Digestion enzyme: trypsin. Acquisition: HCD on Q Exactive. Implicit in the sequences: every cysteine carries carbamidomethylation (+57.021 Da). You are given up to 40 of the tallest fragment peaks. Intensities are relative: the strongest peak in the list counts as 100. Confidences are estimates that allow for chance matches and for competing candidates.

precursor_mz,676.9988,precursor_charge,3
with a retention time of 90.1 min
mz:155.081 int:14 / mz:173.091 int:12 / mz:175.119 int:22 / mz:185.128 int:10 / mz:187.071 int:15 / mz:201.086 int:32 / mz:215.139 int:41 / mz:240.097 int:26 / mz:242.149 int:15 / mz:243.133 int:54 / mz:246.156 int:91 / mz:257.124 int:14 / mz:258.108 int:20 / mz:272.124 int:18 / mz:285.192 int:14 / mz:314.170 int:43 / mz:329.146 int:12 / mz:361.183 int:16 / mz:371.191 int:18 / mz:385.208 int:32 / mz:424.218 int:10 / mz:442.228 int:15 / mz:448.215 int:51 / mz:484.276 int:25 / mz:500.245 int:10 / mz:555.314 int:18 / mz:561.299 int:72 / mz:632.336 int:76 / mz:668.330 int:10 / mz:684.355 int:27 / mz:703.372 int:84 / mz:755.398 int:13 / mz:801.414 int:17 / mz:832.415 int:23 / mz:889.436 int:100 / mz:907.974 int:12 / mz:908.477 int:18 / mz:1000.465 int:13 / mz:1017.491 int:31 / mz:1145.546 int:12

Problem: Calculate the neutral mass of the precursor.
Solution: 2027.975 Da [(m/z − 1.00728) × 3].

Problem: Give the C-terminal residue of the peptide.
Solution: That is arginine (R).

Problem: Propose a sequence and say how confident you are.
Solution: LEAAVAEAEQQGEAALSDAR (almost certain, 99%)

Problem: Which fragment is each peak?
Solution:
int(EA-CO)	173.091
y1	175.119
int(AL)	185.128
int(GE)	187.071
int(EA)	201.086
a2	215.139
int(EQ-H2O)	240.097
int(AAV)	242.149
b2	243.133
y2	246.156
int(QQ)	257.124
int(EQ)	258.108
int(EAA)	272.124
b3	314.170
int(AEQ)	329.146
y3	361.183
int(EAAV)	371.191
b4	385.208
y4	448.215
b5	484.276
y10-H2O(2+)	500.245
b6	555.314
y5	561.299
y6	632.336
b7	684.355
y7	703.372
b8	755.398
y8	832.415
y9	889.436
y10-NH3	1000.465
y10	1017.491
y11	1145.546

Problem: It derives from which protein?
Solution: Keratin, type II cuticular Hb5 (KRT85, P78386), residues 363 to 382.

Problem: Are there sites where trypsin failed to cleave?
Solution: Zero.

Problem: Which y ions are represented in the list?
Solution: y1, y2, y3, y4, y5, y6, y7, y8, y9, y10 and y11.

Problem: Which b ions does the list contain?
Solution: b2, b3, b4, b5, b6, b7 and b8.